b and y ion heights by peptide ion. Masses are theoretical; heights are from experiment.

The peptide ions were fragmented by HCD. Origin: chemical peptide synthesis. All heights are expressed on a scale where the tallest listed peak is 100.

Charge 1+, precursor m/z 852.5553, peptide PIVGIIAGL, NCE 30
(132.1019 11) = y1
(189.1234 5) = y2
(211.1441 32) = b2
(260.1605 11) = y3
(310.2125 15) = b3
(367.2340 100) = b4
(373.2445 5) = y4
(480.3181 98) = b5
(543.3501 3) = y6
(593.4021 40) = b6
(664.4392 17) = b7
(721.4607 11) = b8

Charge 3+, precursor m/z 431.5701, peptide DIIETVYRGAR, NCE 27
(175.1190 2) = y1
(229.1183 6) = b2
(411.7327 11) = y7++
(476.2540 30) = y8++
(532.7960 100) = y9++

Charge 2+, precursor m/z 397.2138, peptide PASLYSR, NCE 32
(169.0972 30) = b2
(175.1190 28) = y1
(256.1292 10) = b3
(262.1510 6) = y2
(425.2143 16) = y3
(538.2984 20) = y4
(625.3304 94) = y5
(696.3675 100) = y6